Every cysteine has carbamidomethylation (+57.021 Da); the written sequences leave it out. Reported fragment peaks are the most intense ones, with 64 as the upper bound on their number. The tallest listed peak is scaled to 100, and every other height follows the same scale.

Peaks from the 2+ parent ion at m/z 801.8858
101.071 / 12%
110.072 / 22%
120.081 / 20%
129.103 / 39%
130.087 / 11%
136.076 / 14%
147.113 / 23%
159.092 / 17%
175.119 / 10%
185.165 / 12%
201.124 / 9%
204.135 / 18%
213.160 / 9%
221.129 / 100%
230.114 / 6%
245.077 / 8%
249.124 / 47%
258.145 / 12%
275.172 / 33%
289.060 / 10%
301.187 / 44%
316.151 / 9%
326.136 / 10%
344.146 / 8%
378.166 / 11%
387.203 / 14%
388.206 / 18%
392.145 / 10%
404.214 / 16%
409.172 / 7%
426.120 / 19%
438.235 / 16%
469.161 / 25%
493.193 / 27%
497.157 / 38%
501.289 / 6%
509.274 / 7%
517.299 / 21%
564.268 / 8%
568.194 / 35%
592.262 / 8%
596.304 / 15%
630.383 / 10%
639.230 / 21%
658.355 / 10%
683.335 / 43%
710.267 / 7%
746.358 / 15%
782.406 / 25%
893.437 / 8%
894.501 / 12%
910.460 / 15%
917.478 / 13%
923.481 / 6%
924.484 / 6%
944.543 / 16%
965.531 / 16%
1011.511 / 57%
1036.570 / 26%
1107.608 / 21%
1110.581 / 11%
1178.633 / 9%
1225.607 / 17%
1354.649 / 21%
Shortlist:
1. TFEDVTQVSSAYQK (prob. 0.99)
Molecular formula: C70H107N17O26
Calculated mass: 1601.7573 Da
Backbone bonds with an ion: 12 of 13
Source protein: Src substrate cortactin (CTTN, Q14247)
Residues the ladder does not order: T1-F2
Annotated peaks: {"imm(Q)": 101.071, "imm(F)": 120.081, "y1-H2O": 129.103, "y1-NH3": 130.087, "imm(Y)": 136.076, "y1": 147.113, "internal VT": 201.124, "a2": 221.129, "internal TQ": 230.114, "internal ED": 245.077, "b2": 249.124, "y2-NH3": 258.145, "y2": 275.172, "internal DVT": 316.151, "internal EDV-H2O": 326.136, "internal EDV": 344.146, "b3": 378.166, "internal FED": 392.145, "internal SSAY": 409.172, "y3": 438.235, "b4": 493.193, "y4": 509.274, "a5": 564.268, "b5": 592.262, "y5": 596.304, "y6": 683.335, "y7": 782.406, "y8-NH3": 893.437, "y8": 910.460, "y9": 1011.511, "y10": 1110.581, "y11": 1225.607, "y12": 1354.649}

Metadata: Sample from Homo sapiens. The sample: material: bladder tissue; method: LC-MS/MS, Q Exactive HF. The data were collected using HCD fragmentation.